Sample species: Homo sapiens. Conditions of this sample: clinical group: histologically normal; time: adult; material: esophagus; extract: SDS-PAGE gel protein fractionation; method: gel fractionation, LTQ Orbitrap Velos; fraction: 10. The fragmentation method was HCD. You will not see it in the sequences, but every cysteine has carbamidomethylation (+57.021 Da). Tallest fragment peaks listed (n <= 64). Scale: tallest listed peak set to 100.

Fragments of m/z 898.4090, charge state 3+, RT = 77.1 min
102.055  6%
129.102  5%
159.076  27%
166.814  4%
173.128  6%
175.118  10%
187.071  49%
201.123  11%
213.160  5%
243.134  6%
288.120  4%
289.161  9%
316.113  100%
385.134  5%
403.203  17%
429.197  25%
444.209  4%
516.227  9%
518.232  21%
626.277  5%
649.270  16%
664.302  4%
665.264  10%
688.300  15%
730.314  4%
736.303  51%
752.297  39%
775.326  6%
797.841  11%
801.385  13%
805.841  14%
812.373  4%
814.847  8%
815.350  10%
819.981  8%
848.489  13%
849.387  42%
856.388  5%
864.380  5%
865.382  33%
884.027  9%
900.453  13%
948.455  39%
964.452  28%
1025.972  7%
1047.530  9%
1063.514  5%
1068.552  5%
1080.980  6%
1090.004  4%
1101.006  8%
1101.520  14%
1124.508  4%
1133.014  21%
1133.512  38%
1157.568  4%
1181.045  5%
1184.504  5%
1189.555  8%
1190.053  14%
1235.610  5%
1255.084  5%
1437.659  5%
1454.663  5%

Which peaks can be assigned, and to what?
  175.118 y1 +R
  289.161 y2 +N
  403.203 y3 +N
  518.232 y4 +D
  649.270 y5 +M
  736.303 y6 +S
  849.387 y7 +L
  948.455 y8 +V
  1047.530 y9 +V
  1235.610 y11 +TS
  1437.659 y13 +SD
  1133.014 y20²⁺
  1189.555 y21²⁺ +L
  187.071 b2 +DA
  316.113 b3 +E
  429.197 b4 +L
  516.227 b5 +S
  1080.980 y19-NH3²⁺
  1124.508 y20-NH3²⁺
  1181.045 y21-NH3²⁺
  626.277 b6-H2O
  814.847 b15-H2O²⁺
  864.380 b16-H2O²⁺
  159.076 a2
  288.120 a3
  173.128 internal-LS-CO
  201.123 internal-LS
  213.160 internal-VL
  243.134 internal-EL
  102.055 imm E
  815.350 b15-H2O²⁺ M+1
  1133.512 y20²⁺ M+1
  1190.053 y21²⁺ M+1

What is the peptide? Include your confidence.
DAELSQM[+15.9949]QSHISDTSVVLSMDNNR
Estimated probability: 98%

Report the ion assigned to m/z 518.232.
The peak at m/z 518.232 is y4: the last 4 residues (DNNR), charge 1+.